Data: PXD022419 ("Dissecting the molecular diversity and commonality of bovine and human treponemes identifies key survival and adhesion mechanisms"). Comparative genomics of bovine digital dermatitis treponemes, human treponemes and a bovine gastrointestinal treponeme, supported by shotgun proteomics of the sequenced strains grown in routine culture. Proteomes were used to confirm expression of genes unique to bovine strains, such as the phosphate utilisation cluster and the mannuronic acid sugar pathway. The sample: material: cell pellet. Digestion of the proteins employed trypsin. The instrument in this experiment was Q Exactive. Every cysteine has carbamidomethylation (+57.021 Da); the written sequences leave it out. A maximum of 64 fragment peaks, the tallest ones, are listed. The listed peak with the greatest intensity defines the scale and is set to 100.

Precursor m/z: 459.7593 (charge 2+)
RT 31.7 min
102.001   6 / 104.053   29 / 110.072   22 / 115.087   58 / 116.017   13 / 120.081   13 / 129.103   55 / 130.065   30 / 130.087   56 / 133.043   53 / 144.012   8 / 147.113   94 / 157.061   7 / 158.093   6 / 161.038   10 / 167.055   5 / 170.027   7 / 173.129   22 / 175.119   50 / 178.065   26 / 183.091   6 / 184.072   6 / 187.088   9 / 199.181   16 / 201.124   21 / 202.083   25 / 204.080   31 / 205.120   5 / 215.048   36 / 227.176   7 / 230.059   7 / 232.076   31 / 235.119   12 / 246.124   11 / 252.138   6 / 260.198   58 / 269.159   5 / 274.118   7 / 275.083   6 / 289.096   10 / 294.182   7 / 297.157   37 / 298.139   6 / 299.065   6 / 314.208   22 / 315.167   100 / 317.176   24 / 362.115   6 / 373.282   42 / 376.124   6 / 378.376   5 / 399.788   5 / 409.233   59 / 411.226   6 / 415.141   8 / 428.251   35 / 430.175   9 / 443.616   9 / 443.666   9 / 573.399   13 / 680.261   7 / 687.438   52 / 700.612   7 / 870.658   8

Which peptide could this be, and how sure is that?
  ACNSILIK	fairly high, 95%

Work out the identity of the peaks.
129.103: y1-H2O | 130.087: y1-NH3 | 133.043: imm. C(cam) | 147.113: y1 | 204.080: a2 | 232.076: b2 | 260.198: y2 | 297.157: NSI-H2O internal | 314.208: SIL internal | 315.167: NSI internal | 362.115: CNS internal | 373.282: y3 | 415.141: b4-H2O | 428.251: NSIL internal | 573.399: y5 | 687.438: y6